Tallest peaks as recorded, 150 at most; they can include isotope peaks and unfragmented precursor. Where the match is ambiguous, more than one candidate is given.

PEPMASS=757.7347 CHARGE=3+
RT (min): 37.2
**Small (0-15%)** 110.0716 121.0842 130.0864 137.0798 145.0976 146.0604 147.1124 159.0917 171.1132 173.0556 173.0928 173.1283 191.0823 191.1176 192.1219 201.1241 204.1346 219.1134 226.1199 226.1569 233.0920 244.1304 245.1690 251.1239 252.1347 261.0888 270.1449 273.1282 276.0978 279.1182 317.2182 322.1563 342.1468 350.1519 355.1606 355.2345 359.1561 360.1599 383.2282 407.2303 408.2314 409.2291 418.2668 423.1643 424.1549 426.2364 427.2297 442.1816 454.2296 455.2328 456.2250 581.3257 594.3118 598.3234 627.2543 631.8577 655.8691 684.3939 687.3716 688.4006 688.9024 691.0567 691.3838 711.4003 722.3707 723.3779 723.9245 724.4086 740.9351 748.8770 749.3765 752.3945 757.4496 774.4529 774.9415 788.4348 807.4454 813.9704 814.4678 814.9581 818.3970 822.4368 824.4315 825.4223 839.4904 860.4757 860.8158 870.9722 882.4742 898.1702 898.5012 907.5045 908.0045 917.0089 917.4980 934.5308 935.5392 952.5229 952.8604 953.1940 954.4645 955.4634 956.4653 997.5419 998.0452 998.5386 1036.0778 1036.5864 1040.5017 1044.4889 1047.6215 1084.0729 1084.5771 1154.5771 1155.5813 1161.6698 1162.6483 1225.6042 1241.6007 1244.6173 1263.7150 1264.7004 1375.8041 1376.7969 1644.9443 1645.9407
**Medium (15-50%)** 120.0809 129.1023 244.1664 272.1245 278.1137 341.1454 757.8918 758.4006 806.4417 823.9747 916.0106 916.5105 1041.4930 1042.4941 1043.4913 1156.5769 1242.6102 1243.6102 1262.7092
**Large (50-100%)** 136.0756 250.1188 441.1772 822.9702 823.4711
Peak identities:
y1 147.1124
y2 204.1346
y3 317.2182
y4 418.2668
y5 581.3257
y7 806.4417
y8 934.5308
y9 1047.6215
y10 1161.6698
y11 1262.7092
y11++ 631.8577
y12 1375.8041
y12++ 688.4006
y13++ 723.9245
y15 1644.9443
y15++ 822.9702
y16++ 916.0106
y17++ 997.5419
b2 278.1137
b3 441.1772
b4 627.2543
y1-H2O 129.1023
y1-NH3 130.0864
y4-NH3++ 201.1241
y7-H2O 788.4348
y15-H2O++ 813.9704
y16-NH3++ 907.5045
b2-NH3 261.0888
b3-H2O 423.1643
b3-NH3 424.1549
a2 250.1188
int. TA-CO 145.0976
int. IG 171.1132
int. TA 173.0928
int. PQ 226.1199
int. KP 226.1569
int. PTA-H2O 252.1347
int. PTA 270.1449
int. YW-CO 322.1563
int. YW 350.1519
int. PTAI 383.2282
int. WPTA 456.2250
int. PTAITN 598.3234
Imm-Y 136.0756
Imm-W 159.0917
Imm-Y iso1 137.0798
a2 iso1 251.1239
b2 iso1 279.1182
b3 iso1 442.1816
y12++ iso1 688.9024
y7 iso1 807.4454
y15-H2O++ iso1 814.4678
y15++ iso1 823.4711
y15++ iso2 823.9747
y16-NH3++ iso1 908.0045
y16++ iso1 916.5105
y16++ iso2 917.0089
y8 iso1 935.5392
y17++ iso1 998.0452
y17++ iso2 998.5386
y11 iso1 1263.7150
y12 iso1 1376.7969
y15 iso1 1645.9407
Possible identities:
1) NYYWPTAITNLKPQYTIGK [0.99]
Modifications: none
Formula: C108H159N25O29
Share of listed intensity explained: 55%
Backbone bonds with an ion: 15 of 18
Protein: Type 9 secretion system plug protein N-terminal domain-containing protein (Celly_0633, F0RB66)
Protein's organism: Cellulophaga lytica

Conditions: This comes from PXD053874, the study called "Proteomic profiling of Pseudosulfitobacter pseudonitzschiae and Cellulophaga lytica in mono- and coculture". Organisms in this study: Cellulophaga lytica and Pseudosulfitobacter pseudonitzschiae. Sample details: material: cells from agar colonies; medium: RMAR agar (1.2% agar). Proteolysis: trypsin. Instrument = Orbitrap Exploris 480; fragmentation = HCD.